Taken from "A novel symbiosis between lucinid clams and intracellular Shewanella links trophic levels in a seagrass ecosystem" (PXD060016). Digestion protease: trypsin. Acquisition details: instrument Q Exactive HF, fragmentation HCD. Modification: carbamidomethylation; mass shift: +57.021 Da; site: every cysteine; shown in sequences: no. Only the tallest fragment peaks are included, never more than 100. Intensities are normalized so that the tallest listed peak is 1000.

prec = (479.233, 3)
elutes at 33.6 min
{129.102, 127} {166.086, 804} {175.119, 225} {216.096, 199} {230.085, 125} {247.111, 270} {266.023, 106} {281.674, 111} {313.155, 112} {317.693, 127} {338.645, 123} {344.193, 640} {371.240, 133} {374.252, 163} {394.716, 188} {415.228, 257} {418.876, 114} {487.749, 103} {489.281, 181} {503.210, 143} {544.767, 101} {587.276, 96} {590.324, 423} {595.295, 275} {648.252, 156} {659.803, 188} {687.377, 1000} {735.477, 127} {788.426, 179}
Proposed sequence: VM(+15.99)TNADTPTDAKR
Confidence: firm
Runners-up: none in contention
PTMs: oxidation on M2 | Chemical formula: C57H98N18O23S | Calculated mass: 1434.6773 Da | Bonds covered: 9 of 12 | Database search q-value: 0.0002 | Precursor neutral mass: 1434.677 Da
Fragment assignments: y1 (175.119), internal TN (216.096), b2 (247.111), y6 2+ (344.193), y3 (374.252), y7 2+ (394.716), y9 2+ (487.749), y4 (489.281), y10 2+ (544.767), y5 (590.324), y11 2+ (595.295), y12-H2O 2+ (659.803), y6 (687.377), y7 (788.426)